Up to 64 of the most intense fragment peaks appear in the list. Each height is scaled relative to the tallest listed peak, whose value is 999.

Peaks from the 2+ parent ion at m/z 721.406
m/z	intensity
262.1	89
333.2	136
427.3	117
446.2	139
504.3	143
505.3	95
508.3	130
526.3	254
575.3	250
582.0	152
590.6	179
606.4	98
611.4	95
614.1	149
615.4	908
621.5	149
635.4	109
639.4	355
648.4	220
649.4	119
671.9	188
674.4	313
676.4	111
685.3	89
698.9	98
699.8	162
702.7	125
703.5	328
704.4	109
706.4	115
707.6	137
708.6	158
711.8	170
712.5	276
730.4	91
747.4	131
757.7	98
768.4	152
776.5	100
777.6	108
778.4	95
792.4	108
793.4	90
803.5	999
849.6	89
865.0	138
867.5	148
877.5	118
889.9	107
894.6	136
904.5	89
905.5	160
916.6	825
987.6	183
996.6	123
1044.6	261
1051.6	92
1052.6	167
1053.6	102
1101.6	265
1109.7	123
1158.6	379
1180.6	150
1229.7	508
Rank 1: VLAGGGAIEVELASR
Estimated probability: 0.99
Other possibilities: none
Modifications: none; Elemental formula: C62H108N18O21; Matched intensity: 60%; Backbone bonds with an ion: 13 of 14; From protein: Thermosome subunit 2 (cct2, O30560); Residues: 408-422; Organism: Haloferax volcanii; Measured neutral mass: 1440.797 Da; Stretches of unproven order: S14-R15
Fragment matches: 262.1 -> y2; 333.2 -> y3; 427.3 -> a6; 446.2 -> y4; 508.3 -> b7-H2O; 526.3 -> b7; 575.3 -> y5; 611.4 -> a8; 615.4 -> y13²⁺; 639.4 -> b8; 671.9 -> y14²⁺; 674.4 -> y6; 712.5 -> precursor-H2O²⁺; 768.4 -> b9; 803.5 -> y7; 849.6 -> b10-H2O; 867.5 -> b10; 916.6 -> y8; 987.6 -> y9; 996.6 -> b11; 1044.6 -> y10; 1101.6 -> y11; 1109.7 -> b12; 1158.6 -> y12; 1180.6 -> b13; 1229.7 -> y13

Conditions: Biological source: Haloferax volcanii. Sample conditions: strain: H66; genotype: wild type; material: cells; extract: cytosolic fraction; medium: Hv-Ca medium with uracil; time: exponential phase (OD650 0.6-0.74). Proteins were cut into peptides with trypsin. Instrument = LTQ Orbitrap Velos; fragmentation = CID. The fragment scans are low resolution (about ±0.5 m/z).